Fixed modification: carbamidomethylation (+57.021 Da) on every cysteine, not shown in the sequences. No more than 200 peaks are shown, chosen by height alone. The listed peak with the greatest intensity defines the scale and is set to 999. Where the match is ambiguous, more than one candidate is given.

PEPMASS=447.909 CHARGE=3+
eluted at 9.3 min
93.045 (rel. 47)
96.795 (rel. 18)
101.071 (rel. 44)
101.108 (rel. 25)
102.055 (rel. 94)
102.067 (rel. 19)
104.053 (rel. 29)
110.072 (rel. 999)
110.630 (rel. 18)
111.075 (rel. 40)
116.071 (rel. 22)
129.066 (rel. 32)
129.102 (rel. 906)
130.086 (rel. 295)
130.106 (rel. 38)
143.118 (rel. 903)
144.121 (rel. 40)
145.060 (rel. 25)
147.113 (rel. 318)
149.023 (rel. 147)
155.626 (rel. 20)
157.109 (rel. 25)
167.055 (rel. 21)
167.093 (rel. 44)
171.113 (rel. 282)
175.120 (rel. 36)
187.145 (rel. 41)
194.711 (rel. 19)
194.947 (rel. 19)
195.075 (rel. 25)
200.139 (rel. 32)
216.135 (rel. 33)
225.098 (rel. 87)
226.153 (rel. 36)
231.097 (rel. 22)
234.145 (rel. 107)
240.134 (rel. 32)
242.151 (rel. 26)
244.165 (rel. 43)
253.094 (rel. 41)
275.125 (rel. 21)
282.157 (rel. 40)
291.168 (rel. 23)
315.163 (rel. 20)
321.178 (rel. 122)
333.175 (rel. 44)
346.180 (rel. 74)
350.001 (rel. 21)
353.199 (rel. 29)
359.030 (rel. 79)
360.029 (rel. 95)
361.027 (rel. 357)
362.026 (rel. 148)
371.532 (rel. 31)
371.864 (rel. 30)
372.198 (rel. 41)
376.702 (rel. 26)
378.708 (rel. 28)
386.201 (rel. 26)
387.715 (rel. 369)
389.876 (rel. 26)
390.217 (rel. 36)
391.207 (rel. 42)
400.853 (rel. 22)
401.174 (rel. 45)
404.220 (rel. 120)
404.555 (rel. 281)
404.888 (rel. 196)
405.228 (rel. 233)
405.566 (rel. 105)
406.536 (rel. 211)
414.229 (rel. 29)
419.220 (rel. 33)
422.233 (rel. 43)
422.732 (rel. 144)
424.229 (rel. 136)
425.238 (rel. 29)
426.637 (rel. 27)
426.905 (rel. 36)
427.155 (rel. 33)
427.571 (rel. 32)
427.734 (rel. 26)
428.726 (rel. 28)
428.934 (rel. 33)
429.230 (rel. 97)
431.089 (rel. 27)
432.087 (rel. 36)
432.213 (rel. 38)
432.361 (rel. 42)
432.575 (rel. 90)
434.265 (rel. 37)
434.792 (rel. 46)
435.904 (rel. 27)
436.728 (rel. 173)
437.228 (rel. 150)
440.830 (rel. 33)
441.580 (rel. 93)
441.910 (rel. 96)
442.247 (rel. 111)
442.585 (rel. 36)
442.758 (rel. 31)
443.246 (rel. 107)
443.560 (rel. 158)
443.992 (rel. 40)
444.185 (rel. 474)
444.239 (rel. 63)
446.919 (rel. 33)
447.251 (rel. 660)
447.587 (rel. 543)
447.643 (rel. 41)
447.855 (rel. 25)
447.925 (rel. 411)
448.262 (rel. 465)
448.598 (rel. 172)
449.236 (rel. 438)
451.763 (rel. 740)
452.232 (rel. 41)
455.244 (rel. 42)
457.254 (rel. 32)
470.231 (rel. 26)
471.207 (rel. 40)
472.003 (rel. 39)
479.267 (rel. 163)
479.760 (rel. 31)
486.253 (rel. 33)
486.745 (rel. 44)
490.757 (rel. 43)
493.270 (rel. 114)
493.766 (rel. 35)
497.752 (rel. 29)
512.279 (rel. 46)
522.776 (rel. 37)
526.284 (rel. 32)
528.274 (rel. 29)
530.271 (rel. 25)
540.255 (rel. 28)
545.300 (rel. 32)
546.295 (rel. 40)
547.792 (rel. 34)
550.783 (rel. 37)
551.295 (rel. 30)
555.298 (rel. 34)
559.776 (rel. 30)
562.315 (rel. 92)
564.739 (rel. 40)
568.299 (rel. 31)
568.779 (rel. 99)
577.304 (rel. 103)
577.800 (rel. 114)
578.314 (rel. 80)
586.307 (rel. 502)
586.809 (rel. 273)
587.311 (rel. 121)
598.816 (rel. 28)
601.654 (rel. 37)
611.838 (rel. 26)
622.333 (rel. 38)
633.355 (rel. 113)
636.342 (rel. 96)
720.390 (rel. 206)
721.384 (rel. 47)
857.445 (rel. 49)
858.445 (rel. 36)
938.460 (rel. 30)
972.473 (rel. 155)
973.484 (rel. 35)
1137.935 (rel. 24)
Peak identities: 101.071 (Q immonium), 101.108 (K immonium), 110.072 (H immonium), 111.075 (H immonium isotope), 129.102 (y1-H2O), 130.086 (y1-NH3), 130.106 (y1-H2O isotope), 143.118 (a2), 144.121 (a2 isotope), 147.113 (y1), 171.113 (b2), 216.135 (y2-H2O), 234.145 (y2), 242.151 (b3), 321.178 (y3), 346.180 (b7-H2O++), 391.207 (y11+++), 424.229 (y12+++), 429.230 (y8++), 434.265 (y4), 441.910 (parent-H2O+++), 442.247 (parent-H2O+++ isotope), 442.585 (parent-H2O+++ 2nd isotope), 486.745 (y9++), 545.300 (y5-NH3), 550.783 (y10++), 562.315 (y5), 577.304 (y11-H2O++), 577.800 (y11-NH3++), 586.307 (y11++), 586.809 (y11++ isotope), 587.311 (y11++ 2nd isotope), 622.333 (b6), 633.355 (y6), 720.390 (y7), 857.445 (y8), 858.445 (y8 isotope), 972.473 (y9), 973.484 (y9 isotope)
Likeliest peptide: AVAKN[Deamidated]HSAQLSSK (0.99)
Formula: C56H96N18O20 | Calculated mass: 1340.7048 Da | Organism: Homo sapiens | Precursor neutral mass: 1340.705 Da | Stretches of unproven order: none

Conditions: The sample analysed here came from Homo sapiens. Sample details: strain: U2OS; treatment: untreated; time: 0 h; extract: His10-SUMO-2 conjugate purification (denaturing). Enzyme: trypsin. Fragment ions were generated by HCD.